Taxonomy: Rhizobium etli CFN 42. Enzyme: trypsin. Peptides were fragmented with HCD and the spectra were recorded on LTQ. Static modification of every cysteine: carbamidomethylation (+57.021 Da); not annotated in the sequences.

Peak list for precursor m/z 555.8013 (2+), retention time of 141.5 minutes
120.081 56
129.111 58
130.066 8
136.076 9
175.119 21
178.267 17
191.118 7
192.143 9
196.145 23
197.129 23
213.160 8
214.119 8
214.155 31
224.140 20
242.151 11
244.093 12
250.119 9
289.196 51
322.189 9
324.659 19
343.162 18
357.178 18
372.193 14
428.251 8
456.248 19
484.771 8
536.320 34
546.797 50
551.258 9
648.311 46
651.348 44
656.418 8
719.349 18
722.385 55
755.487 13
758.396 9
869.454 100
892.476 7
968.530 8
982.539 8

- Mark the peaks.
  imm F: 120.081
y1: 175.119
a2: 214.155
b2-H2O: 224.140
b2: 242.151
y2: 322.189
b3-NH3: 372.193
y4: 536.320
precursor-H2O++: 546.797
y5: 651.348
y6: 722.385
y7: 869.454
y8: 982.539

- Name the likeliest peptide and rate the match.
  QLFADTLFR
P(correct): 99%

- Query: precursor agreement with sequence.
  We calculate m/z 555.8007, so the error is +1.0 ppm.

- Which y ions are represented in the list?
  y1, y2, y4, y5, y6, y7 and y8.

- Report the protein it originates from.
  Probable mechanosensitive channel protein (RHE_CH02537, Q2K774), residues 186 to 194.